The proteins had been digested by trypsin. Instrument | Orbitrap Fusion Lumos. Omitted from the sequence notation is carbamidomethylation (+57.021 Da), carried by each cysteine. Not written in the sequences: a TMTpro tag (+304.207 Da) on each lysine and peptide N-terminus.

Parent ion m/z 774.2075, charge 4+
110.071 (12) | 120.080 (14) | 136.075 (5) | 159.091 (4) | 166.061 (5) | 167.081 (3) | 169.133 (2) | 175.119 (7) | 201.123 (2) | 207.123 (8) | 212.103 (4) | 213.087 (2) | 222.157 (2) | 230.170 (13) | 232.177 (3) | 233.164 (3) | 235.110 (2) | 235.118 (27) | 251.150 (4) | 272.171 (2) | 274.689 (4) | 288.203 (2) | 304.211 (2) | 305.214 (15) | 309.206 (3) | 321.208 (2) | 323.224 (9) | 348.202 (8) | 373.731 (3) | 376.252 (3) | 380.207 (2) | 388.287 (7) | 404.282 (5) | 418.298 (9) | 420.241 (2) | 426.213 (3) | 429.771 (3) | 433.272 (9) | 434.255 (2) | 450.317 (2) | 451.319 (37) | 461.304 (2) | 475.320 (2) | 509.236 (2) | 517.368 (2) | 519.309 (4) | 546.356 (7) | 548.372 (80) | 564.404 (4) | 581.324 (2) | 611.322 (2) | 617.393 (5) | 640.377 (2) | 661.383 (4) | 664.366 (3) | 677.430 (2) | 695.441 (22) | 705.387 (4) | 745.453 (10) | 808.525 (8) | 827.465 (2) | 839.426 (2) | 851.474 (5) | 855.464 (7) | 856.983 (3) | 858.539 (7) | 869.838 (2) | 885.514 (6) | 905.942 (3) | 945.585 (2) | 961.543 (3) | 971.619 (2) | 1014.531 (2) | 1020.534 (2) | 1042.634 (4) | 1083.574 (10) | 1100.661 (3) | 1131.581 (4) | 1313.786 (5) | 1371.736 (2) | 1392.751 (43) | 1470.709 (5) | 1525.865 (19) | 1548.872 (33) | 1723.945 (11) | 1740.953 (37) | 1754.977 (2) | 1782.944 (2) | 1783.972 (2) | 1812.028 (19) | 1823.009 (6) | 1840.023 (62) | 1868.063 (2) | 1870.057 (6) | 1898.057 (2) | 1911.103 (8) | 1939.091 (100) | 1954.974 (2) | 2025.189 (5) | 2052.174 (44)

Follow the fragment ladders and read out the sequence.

Taking the precursor at m/z 774.2075 with its charge of 4+, we get a neutral mass of 3092.801 Da.

The y ladder begins at 19.018 (water plus a proton) and is read from the C-terminus:
y1 451.319: +432.301 = K(+304.21)
y2 548.372: +97.053 = P
y3 695.441: +147.069 = F
y4 808.525: +113.084 = L/I
y5 945.585: +137.060 = H
y6 1042.634: +97.049 = P
Going from the last y ion to the whole peptide (MH+): 2051.17 = an unread stretch

From the N-terminus, the b series, with one proton (1.007) as its origin:
b1 433.272: +432.265 = Q with the terminal +304.21
b2 546.356: +113.084 = L/I
b3 617.393: +71.037 = A
b4 745.453: +128.060 = Q
b5 858.539: +113.086 = L/I
b6 971.619: +113.080 = L/I
b7 1100.661: +129.042 = E
b9 1313.786: +213.125 = a gap (could be G + R, or N + V, in either order)
b11 1525.865: +212.079 = a gap (could be D + P, in either order)
b13 1740.953: +215.088 = a gap (could be N + T, or Q + S, in either order)
b14 1840.023: +99.070 = V
b15 1939.091: +99.068 = V
b16 2052.174: +113.083 = L/I

These steps get as far as QLAQLLE(213.125 Da)(212.079 Da)(215.088 Da)VVLPHLFPK, leaving the gaps open. Read L as L or I.

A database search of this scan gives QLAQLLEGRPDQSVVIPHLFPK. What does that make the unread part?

GR weighs 213.123, for the gap of 213.125.
PD weighs 212.080, for the gap of 212.079.
QS weighs 215.091, for the gap of 215.088.
Whole peptide: calculated 3092.800 Da, measured 3092.801.

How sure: 99%
Identified fragments:
ion	m/z
immonium H	110.071
immonium F	120.080
int PH-CO	207.123
int PD	213.087
int PH	235.118
int HL	251.150
y2++	274.689
intact tag	305.214
int IPH	348.202
b1	433.272
y1	451.319
b2	546.356
y2	548.372
b3	617.393
y9++	677.430
y3	695.441
b4	745.453
y4	808.525
b12++	827.465
b5	858.539
y5	945.585
b15-NH3++	961.543
b6	971.619
y6	1042.634
b7	1100.661
b9	1313.786
b11	1525.865
b13	1740.953
a14	1812.028
b14-NH3	1823.009
b14	1840.023
a15	1911.103
b15	1939.091
b16	2052.174